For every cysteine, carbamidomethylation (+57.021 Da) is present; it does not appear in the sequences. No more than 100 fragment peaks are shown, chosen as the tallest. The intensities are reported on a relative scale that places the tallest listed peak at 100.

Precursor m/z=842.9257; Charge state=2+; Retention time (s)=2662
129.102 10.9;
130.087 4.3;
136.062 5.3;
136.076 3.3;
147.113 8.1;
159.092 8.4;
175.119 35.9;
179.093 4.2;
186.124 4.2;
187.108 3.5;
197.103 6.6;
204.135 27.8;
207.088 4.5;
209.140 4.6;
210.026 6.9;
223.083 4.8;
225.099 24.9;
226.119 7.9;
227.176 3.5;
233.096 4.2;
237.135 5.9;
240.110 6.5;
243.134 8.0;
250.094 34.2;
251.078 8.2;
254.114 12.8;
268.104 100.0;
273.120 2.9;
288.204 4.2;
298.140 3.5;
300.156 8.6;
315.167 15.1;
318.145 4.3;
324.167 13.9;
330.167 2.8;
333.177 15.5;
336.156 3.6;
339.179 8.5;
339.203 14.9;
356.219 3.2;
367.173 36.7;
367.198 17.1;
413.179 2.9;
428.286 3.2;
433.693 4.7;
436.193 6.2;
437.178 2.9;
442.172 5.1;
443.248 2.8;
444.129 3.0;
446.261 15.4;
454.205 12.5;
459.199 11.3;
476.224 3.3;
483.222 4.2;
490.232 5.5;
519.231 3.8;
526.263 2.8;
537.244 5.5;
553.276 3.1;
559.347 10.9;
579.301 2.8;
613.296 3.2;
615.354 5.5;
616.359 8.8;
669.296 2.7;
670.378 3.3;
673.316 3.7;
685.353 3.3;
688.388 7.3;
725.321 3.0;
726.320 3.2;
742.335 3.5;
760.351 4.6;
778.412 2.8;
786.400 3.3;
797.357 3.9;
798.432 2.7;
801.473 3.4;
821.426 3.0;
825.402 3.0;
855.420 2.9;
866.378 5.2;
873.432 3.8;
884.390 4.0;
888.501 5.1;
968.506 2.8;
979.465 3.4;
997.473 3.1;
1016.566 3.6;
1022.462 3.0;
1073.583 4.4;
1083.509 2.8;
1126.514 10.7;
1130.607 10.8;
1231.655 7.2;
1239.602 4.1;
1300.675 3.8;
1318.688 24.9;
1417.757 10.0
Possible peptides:
1. [Carbamyl]-SHVSTGGGASLELLEGK (99%)
PTMs: carbamylation on the N-terminus; Precursor mass error: -3.5 ppm; Cleavages seen: 15 of 16; Order taken from the database: S1-H2
Ions assigned: [(147.11, "y1+"), (204.14, "y2+"), (333.18, "y3+"), (446.26, "y4+"), (559.35, "y5+"), (688.39, "y6+"), (801.47, "y7+"), (888.50, "y8+"), (1016.57, "y10+"), (1073.58, "y11+"), (1130.61, "y12+"), (1231.66, "y13+"), (1318.69, "y14+"), (1417.76, "y15+"), (268.10, "b2+"), (367.17, "b3+"), (454.21, "b4+"), (669.30, "b7+"), (726.32, "b8+"), (797.36, "b9+"), (884.39, "b10+"), (997.47, "b11+"), (1126.51, "b12+"), (1239.60, "b13+"), (129.10, "y1-H2O+"), (130.09, "y1-NH3+"), (186.12, "y2-H2O+"), (187.11, "y2-NH3+"), (315.17, "y3-H2O+"), (670.38, "y6-H2O+"), (1300.68, "y14-H2O+"), (250.09, "b2-H2O+"), (436.19, "b4-H2O+"), (537.24, "b5-H2O+"), (866.38, "b10-H2O+"), (433.69, "b10-H2O++"), (979.47, "b11-H2O+"), (490.23, "b11-H2O++"), (240.11, "a2+"), (339.18, "a3+"), (209.14, "int(HV-CO)"), (227.18, "int(LL)"), (237.14, "int(HV)"), (243.13, "int(LE)"), (273.12, "int(TGGG)"), (300.16, "int(LEG)"), (324.17, "int(HVS)"), (330.17, "int(SLE)"), (356.22, "int(LEL)"), (443.25, "int(SLEL)")]

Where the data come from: The sample is from Homo sapiens. The method of fragmentation was HCD.